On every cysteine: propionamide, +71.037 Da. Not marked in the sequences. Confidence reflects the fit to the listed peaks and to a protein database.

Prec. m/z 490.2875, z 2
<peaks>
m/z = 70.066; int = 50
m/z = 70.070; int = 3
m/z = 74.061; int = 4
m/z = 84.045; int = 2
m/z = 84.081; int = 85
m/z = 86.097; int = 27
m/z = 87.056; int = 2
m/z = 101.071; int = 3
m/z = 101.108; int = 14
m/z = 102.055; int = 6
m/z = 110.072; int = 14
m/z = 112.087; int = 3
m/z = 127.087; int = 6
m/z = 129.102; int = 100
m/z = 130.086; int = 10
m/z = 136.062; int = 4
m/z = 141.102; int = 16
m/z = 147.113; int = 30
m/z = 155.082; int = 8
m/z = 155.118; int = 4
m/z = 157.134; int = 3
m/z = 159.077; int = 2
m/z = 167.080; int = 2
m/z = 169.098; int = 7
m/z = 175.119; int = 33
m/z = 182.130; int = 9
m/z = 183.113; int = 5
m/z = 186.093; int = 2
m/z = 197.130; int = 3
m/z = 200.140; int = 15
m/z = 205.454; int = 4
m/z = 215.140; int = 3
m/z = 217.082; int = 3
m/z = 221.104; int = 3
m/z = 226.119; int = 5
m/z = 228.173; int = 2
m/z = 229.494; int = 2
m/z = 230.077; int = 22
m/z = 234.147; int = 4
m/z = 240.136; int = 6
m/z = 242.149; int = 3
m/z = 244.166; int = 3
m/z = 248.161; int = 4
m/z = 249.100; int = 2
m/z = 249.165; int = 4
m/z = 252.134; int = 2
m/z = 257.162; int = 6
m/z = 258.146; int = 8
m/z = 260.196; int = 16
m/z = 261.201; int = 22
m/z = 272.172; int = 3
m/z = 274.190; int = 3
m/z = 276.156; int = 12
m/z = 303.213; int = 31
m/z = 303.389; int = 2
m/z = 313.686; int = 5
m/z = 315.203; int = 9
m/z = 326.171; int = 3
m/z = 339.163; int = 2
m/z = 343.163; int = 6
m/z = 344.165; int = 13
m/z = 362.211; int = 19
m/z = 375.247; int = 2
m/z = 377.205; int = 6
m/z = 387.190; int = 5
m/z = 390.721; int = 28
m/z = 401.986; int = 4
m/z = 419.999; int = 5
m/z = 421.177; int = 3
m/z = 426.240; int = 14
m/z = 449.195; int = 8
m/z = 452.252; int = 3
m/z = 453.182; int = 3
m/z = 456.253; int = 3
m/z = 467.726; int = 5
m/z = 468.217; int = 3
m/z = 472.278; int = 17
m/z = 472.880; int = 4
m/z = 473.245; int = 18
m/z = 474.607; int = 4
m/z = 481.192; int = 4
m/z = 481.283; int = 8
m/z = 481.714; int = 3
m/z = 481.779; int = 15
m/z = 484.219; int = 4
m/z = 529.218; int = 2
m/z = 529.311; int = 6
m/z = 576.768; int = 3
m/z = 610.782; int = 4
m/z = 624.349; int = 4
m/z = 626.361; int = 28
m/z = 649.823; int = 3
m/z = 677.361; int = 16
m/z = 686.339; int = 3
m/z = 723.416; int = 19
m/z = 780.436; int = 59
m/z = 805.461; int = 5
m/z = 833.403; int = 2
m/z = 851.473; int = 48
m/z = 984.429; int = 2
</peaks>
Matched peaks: P immonium at 70.07, E-H2O immonium at 84.05, K-NH3 immonium at 84.08, a_1 at 101.11, E immonium at 102.06, R-NH3 immonium at 112.09, internal-GP-CO at 127.09, internal-GP at 155.08, b_4-NH3^2 at 169.10, y_1 at 175.12, b_2-H2O at 182.13, b_2-NH3 at 183.11, b_2 at 200.14, internal-AGP at 226.12, b_3-NH3 at 240.14, internal-GPP at 252.13, b_3 at 257.16, internal-EK at 258.15, y_2 at 303.21, y_5^2 at 313.69, y_6^2 at 362.21, y_7^2 at 390.72, y_8^2 at 426.24, internal-PPEK at 452.25, precursor-H2O^2 at 481.28, precursor-NH3^2 at 481.78, y_4 at 529.31, y_5 at 626.36, b_7 at 677.36, y_6 at 723.42, y_7 at 780.44, b_8 at 805.46, y_8 at 851.47
Potential peptides:
* KAGPPPEKR, probability 0.99
Modified residues: none | Calculated mass: 978.5611 Da | Mass error: -0.6 ppm | Share of listed intensity explained: 53% | Cleavages seen: 7 of 8 | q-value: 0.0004 | Neutral mass: 978.560 Da | Order not fixed by the main ion series: P6-E7

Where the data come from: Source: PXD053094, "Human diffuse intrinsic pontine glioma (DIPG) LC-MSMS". Taxon: Homo sapiens. The sample: material: anti-Flag immunoprecipitate from whole-cell lysate; extract: Flag affinity pull-down, SDS-PAGE gel bands. Digest: trypsin. The instrument in this experiment was Q Exactive HF; ions were fragmented by HCD.